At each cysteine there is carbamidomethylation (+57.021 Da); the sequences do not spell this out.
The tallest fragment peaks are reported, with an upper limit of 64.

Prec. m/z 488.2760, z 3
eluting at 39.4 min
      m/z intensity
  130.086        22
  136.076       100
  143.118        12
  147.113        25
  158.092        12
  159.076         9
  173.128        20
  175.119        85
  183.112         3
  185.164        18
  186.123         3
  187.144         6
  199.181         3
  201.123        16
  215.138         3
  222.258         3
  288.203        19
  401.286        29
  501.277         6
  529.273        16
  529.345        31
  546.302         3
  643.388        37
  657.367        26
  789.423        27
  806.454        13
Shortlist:
  SDRVAKYNQLLR: 99%
Chemical formula: C63H107N21O19; Explained intensity: 73%; Bond coverage: 7 of 11; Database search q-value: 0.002; Neutral mass: 1461.806 Da; Residues the ladder does not order: S1-A5
Fragment annotation:
immonium Y	136.076
y1-NH3	158.092
y1	175.119
y2	288.203
y3	401.286
a5	501.277
b5	529.273
y4	529.345
y5	643.388
b6	657.367
y6-NH3	789.423
y6	806.454

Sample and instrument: The protein sample was treated with trypsin for digestion. Mass spectrometer used: Q Exactive.